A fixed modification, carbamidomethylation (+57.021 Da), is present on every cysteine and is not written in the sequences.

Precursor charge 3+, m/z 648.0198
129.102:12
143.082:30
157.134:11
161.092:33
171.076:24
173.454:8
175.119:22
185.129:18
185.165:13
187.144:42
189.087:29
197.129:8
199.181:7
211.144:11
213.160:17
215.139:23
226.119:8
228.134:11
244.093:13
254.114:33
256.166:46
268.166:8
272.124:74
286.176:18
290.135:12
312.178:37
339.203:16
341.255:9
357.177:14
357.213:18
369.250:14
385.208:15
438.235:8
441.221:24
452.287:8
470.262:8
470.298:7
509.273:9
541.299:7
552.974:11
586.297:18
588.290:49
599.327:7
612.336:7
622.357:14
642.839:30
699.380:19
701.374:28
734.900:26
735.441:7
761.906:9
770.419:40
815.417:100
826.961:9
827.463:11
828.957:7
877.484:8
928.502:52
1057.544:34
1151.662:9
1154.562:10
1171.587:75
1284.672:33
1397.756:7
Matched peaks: 175.12 [y1+], 312.18 [y2+], 441.22 [y3+], 588.29 [y4+], 701.37 [y5+], 815.42 [y6+], 928.50 [y7+], 1057.54 [y8+], 1171.59 [y9+], 586.30 [y9++], 1284.67 [y10+], 642.84 [y10++], 1397.76 [y11+], 699.38 [y11++], 734.90 [y12++], 770.42 [y13++], 826.96 [y14++], 877.48 [y15++], 189.09 [b2+], 290.14 [b3+], 1154.56 [y9-NH3+], 761.91 [y13-NH3++], 171.08 [b2-H2O+], 272.12 [b3-H2O+], 385.21 [b4-H2O+], 161.09 [a2+], 143.08 [internal AA], 157.13 [internal LA-CO], 185.13 [internal LA], 187.14 [internal TL-CO], 197.13 [internal TL-H2O], 215.14 [internal TL], 228.13 [internal LN], 244.09 [internal NE], 256.17 [internal LAA], 268.17 [internal TLA-H2O], 286.18 [internal TLA], 357.18 [internal LNE], 357.21 [internal TLAA], 369.25 [internal LAAL], 470.26 [internal LLNE], 827.46 [y14++ iso1]
Interpretation: STTLAALLNEINLFEHR (very high)
Modifications: none
Monoisotopic mass: 1941.0320 Da
Precursor error: +2.9 ppm
Share of listed intensity explained: 82%
Bond coverage: 15 of 16
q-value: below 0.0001
Source protein: Twitching motility protein PilT (pilT, A0AA86E1R3)
Protein positions: 141-157
Order taken from the database: S1-T2

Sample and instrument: The study covers Sulfurospirillum multivorans and Sulfurospirillum cavolei NBRC 109482. Sample conditions: material: cells; extract: crude extract, short SDS gel cleanup. The proteins were cleaved with trypsin. Recorded with HCD fragmentation (instrument: Orbitrap Fusion).